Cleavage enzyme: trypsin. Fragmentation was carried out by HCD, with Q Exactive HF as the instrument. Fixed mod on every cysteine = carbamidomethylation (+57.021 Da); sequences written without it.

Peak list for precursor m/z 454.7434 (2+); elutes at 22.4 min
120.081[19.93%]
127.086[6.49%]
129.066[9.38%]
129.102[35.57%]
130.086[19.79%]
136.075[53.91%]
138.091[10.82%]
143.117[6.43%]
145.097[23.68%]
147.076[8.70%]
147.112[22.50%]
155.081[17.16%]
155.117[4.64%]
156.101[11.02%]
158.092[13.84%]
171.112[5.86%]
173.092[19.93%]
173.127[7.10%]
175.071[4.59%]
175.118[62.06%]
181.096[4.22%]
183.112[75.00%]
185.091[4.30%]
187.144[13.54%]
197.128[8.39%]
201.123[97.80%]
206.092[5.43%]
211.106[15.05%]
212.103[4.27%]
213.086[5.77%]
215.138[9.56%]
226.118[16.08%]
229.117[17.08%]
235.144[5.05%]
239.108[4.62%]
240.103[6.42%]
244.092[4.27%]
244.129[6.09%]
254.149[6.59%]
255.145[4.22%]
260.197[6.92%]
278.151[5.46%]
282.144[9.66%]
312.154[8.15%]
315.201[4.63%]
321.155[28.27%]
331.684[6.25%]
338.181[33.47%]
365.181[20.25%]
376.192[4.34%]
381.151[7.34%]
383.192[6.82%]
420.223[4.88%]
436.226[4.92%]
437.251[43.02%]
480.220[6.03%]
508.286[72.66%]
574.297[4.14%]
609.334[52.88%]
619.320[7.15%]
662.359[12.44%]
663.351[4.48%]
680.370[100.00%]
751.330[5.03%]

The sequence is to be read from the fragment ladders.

The neutral mass is 907.472 Da for the 2+ precursor at m/z 454.7434.

y ladder (C-terminus first), start = water + proton (19.018):
y1 175.118: +156.100 = R
y2 338.181: +163.063 = Y
y3 437.251: +99.070 = V
y4 508.286: +71.035 = A
y5 609.334: +101.048 = T
y6 680.370: +71.036 = A
Gap between the last y ion and the whole peptide (MH+): 228.11 = maybe D + L/I, or E + V, or M + P; order not shown

The steps fix [gap 228.11]ATAVYR, where a mass stands for residues that they leave open.

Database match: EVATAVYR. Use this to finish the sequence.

The gap of 228.11 is EV, calculated 228.111.
The whole peptide comes to 907.476 Da, against 907.472 measured.

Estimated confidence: 0.99
Peak labels:
| m/z | ion |
|---|---|
| 680.37 | y6 |
| 201.12 | a2 |
| 508.29 | y4 |
| 175.12 | y1 |
| 136.08 | imm. Y |
| 609.33 | y5 |
| 437.25 | y3 |
| 338.18 | y2 |
| 321.16 | y2-NH3 |
| 145.10 | internal-AT-CO |
| 173.09 | internal-AT |
| 155.08 | internal-AT-H2O |
| 229.12 | b2 |
| 226.12 | internal-ATA-H2O |
| 211.11 | b2-H2O |
| 158.09 | y1-NH3 |
| 662.36 | y6-H2O |
| 282.14 | b3-H2O |
| 383.19 | b4-H2O |
| 143.12 | internal-VA-CO |
| 331.68 | y6-H2O++ |
| 244.13 | internal-ATA |
| 171.11 | internal-VA |
| 420.22 | y3-NH3 |
| 663.35 | y6-NH3 |